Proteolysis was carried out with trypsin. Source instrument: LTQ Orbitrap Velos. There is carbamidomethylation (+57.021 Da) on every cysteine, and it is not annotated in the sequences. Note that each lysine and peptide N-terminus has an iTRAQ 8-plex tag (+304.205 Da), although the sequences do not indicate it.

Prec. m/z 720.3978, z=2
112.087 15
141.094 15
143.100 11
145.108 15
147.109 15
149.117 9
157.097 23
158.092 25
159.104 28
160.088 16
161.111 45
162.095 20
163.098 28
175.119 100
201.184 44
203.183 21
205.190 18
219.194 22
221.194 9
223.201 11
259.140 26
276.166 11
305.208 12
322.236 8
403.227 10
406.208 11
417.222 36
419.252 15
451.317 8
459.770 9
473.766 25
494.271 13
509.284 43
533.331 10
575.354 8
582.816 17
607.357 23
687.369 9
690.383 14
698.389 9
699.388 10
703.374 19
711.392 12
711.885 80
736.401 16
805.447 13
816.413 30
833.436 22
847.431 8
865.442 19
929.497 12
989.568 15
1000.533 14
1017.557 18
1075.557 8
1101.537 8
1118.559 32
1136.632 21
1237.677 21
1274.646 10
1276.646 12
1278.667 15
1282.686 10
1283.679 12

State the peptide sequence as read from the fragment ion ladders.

The precursor has m/z 720.3978 and charge 2+, which gives a neutral mass of 1438.781 Da.

The y ions, taken from the C-terminus, build up from water plus a proton (19.018):
y1 175.119: +156.101 = R
y2 276.166: +101.047 = T
y4 494.271: +218.105 = a gap (could be A + F, in either order)
y5 607.357: +113.086 = L/I
y6 736.401: +129.044 = E
y7 865.442: +129.041 = E
Delta (MH+ - last y): 574.35 = a gap (could be N + R, after taking off the terminal +304.21, in either order)

b series, N-terminal residue first, counted from a proton (1.007):
b1 419.252: +418.245 = N with the terminal +304.21
b2 575.354: +156.102 = R
b4 833.436: +258.082 = a mass that would fit E + E
b6 1017.557: +184.121 = a gap (could be A + L/I, in either order)
Delta (MH+ - H2O - last b): 404.22 = a gap (residues unknown)

Between the cleavages of b 1017.557 and y 494.271, by the precursor mass: 71.03 = A
Between the cleavages of b 1017.557 and y 276.166, by the precursor mass: 147.07 = F

Peptide: NREEIAFTR | calculated mass: 1438.784 Da. Telling L from I takes more than these masses.

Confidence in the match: 99%
Ion assignments:
  112.087 imm. R-NH3
  158.092 y1-NH3
  175.119 y1
  259.140 y2-NH3
  276.166 y2
  406.208 y3-NH3
  417.222 b4^2+
  419.252 b1
  473.766 b5^2+
  494.271 y4
  509.284 b6^2+
  575.354 b2
  582.816 b7^2+
  607.357 y5
  687.369 b3-NH3
  711.392 precursor-H2O^2+
  711.885 precursor-NH3^2+
  736.401 y6
  805.447 a4
  816.413 b4-NH3
  833.436 b4
  847.431 y7-H2O
  865.442 y7
  929.497 b5-NH3
  989.568 a6
  1000.533 b6-NH3
  1017.557 b6